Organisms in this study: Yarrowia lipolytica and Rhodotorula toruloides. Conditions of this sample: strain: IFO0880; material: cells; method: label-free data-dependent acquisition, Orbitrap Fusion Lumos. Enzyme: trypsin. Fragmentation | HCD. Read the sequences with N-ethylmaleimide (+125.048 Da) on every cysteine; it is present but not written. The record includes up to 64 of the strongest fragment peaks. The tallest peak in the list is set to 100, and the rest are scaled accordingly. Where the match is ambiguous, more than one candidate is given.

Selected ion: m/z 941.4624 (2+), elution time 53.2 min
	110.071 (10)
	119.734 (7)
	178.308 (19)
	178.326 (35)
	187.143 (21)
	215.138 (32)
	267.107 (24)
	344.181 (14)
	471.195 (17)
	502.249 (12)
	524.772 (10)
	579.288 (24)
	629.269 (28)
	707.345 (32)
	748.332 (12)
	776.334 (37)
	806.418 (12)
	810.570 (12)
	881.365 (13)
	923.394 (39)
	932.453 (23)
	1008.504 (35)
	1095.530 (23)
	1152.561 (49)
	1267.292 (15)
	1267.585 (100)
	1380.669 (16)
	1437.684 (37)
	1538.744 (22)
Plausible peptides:
1. TLETGIDGSTTVQTAMTR, 99%
Mods: none | Formula: C76H132N22O31S | Calculated mass: 1880.9150 Da | Mass error: -2.5 ppm | Share of listed intensity explained: 62% | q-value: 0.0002 | Protein: 60Kd inner membrane protein-domain containing protein (FGENESH: predicted gene_13.25, A0A0K3CL17) | Taxon: Rhodotorula toruloides | Observed mass: 1880.910 Da | Specificity: one end was not made by the enzyme | Residues whose order the peaks leave open: T1-L2, T14-R18
Fragment assignments: 187.143 is a2 | 215.138 is b2 | 344.181 is b3 | 502.249 is b5 | 579.288 is y5 | 707.345 is y6 | 806.418 is y7 | 932.453 is parent-H2O^2 | 1008.504 is y9 | 1095.530 is y10 | 1152.561 is y11 | 1267.585 is y12 | 1380.669 is y13 | 1437.684 is y14 | 1538.744 is y15